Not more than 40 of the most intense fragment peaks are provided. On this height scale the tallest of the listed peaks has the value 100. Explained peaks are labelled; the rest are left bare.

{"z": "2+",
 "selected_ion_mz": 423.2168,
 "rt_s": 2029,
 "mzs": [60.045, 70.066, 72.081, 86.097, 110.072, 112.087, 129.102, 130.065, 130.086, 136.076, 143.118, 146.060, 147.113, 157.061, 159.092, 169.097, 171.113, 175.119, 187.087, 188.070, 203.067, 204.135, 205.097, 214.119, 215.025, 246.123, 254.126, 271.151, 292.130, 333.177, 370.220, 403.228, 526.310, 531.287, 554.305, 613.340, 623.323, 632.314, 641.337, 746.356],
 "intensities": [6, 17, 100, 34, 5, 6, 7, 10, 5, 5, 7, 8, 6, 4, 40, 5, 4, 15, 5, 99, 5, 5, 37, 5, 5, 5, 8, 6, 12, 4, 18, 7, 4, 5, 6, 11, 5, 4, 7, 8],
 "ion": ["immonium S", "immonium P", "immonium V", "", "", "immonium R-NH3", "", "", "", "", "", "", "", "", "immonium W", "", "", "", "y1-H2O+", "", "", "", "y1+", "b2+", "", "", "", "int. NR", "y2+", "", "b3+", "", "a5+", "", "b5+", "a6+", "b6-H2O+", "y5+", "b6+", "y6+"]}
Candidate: VNRPSSW
P(correct): 0.95
Alternative assignments: nothing close
Explained intensity: 53%; Backbone bonds with an ion: 5 of 6; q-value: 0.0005; Protein match: Cyclic nucleotide-gated channel beta-1 (Cngb1, E1AZ71); Residues: 127-133; Species: Mus musculus; Observed mass: 844.419 Da; Peptide ends: one end was not made by the enzyme; Order not fixed by the main ion series: P4-S5

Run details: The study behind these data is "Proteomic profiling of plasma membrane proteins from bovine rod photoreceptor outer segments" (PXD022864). Species in the dataset: Bos taurus and Mus musculus. The sample: material: retina serial section; section number: 2. The peptides result from digestion with trypsin. Fragment spectra were generated by HCD and measured on Q Exactive HF.